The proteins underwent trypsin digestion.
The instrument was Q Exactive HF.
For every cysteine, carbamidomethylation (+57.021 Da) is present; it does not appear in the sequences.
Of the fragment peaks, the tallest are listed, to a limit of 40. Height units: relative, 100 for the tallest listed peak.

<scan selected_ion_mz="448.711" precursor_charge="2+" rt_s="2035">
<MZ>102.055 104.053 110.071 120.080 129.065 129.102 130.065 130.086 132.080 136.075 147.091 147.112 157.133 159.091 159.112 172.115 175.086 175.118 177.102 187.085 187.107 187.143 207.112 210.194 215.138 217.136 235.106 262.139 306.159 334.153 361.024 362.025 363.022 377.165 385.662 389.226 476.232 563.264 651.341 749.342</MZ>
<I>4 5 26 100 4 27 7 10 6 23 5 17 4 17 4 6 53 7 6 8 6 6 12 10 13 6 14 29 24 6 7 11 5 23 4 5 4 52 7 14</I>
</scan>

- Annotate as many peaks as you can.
  imm F	120.08
y5	563.26
y2	262.14
y1-H2O	129.10
a2	306.16
y3	377.17
y1	147.11
imm W	159.09
y6	749.34
y1-NH3	130.09
b2	334.15
int(SV)	187.11
int(SV-CO)	159.11
y4	476.23

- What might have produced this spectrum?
  FWSVDDK
Reliability: confident

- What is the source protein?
  4-hydroxyphenylpyruvate dioxygenase (LOC116288807, A0A6P8H8F0, Actinia tenebrosa), residues 884 to 890.

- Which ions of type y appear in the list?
  y1, y2, y3, y4, y5 and y6.

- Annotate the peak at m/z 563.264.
  The signal at m/z 563.264 is annotated y5: the last 5 residues (SVDDK), charge 1+.